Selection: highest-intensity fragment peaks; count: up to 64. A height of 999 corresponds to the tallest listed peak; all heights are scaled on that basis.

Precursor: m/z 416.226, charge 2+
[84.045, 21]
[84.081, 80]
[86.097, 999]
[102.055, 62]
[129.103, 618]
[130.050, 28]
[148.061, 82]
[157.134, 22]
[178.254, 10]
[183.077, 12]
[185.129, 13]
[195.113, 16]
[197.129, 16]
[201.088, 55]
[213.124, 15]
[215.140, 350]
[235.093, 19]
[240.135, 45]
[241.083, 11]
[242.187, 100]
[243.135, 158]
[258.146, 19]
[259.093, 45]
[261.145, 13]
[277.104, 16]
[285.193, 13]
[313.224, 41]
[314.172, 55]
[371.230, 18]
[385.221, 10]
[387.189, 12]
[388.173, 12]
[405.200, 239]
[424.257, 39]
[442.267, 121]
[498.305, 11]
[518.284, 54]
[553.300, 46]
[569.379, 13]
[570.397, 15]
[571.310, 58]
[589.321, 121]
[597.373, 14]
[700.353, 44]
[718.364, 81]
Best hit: IEALKEE (prob. 0.99)
Chemical formula: C36H62N8O14
Theoretical neutral mass: 830.4385 Da
Explained intensity: 77%
Bonds covered: 6 of 6
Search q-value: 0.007
Measured neutral mass: 830.437 Da
Fragment matches:
[84.045, 21] [immonium E-H2O]
[84.081, 80] [immonium K-NH3]
[86.097, 999] [immonium L/I]
[102.055, 62] [immonium E]
[129.103, 618] [none]
[130.050, 28] [y1-H2O]
[148.061, 82] [y1]
[157.134, 22] [int(AL-CO)]
[178.254, 10] [none]
[183.077, 12] [int(EA-H2O)]
[185.129, 13] [int(AL)]
[195.113, 16] [none]
[197.129, 16] [none]
[201.088, 55] [int(EA)]
[213.124, 15] [none]
[215.140, 350] [a2]
[235.093, 19] [none]
[240.135, 45] [int(KE-H2O)]
[241.083, 11] [none]
[242.187, 100] [int(LK)]
[243.135, 158] [b2]
[258.146, 19] [int(KE)]
[259.093, 45] [y2-H2O]
[261.145, 13] [none]
[277.104, 16] [y2]
[285.193, 13] [none]
[313.224, 41] [int(ALK)]
[314.172, 55] [b3]
[371.230, 18] [int(LKE)]
[385.221, 10] [none]
[387.189, 12] [y3-H2O]
[388.173, 12] [y3-NH3]
[405.200, 239] [y3]
[424.257, 39] [none]
[442.267, 121] [int(EALK)]
[498.305, 11] [none]
[518.284, 54] [y4]
[553.300, 46] [none]
[569.379, 13] [none]
[570.397, 15] [none]
[571.310, 58] [y5-H2O]
[589.321, 121] [y5]
[597.373, 14] [none]
[700.353, 44] [y6-H2O]
[718.364, 81] [y6]

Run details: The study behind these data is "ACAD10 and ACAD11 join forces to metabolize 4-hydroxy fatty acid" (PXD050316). The sample was prepared from Homo sapiens. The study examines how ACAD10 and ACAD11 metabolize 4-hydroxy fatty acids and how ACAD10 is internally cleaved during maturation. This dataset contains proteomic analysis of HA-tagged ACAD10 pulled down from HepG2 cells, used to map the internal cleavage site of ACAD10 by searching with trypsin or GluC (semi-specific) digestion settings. Conditions of this sample: material: cell lysate affinity pull-down; extract: anti-HA pull-down. Protein cleavage by Glu-C. Acquisition details: instrument Orbitrap Fusion Lumos, fragmentation HCD.